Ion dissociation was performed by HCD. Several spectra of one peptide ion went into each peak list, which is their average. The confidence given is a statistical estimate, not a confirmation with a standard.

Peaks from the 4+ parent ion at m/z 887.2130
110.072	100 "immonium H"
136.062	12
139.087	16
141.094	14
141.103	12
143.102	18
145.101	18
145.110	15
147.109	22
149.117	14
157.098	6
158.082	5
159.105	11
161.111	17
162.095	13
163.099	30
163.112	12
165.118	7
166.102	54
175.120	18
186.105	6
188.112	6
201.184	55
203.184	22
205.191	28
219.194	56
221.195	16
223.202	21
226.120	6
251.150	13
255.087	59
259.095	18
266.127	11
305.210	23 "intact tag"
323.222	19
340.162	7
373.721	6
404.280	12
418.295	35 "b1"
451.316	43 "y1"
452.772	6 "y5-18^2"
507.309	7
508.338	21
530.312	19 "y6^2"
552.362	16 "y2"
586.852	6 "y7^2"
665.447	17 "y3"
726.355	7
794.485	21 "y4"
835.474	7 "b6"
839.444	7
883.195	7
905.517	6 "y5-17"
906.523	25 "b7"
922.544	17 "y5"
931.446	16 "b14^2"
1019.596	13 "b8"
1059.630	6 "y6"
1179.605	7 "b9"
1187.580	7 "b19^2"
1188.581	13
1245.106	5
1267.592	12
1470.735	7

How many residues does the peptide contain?
Residue count: 26.

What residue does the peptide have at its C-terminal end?
Lysine, K.

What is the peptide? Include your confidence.
[+304.2054]-LTTSGAAIC[+57.0215]EQC[+57.0215]HQLVGQDLHQELTK[+304.2054]
ID confidence: confident, 99%
Could also be: none found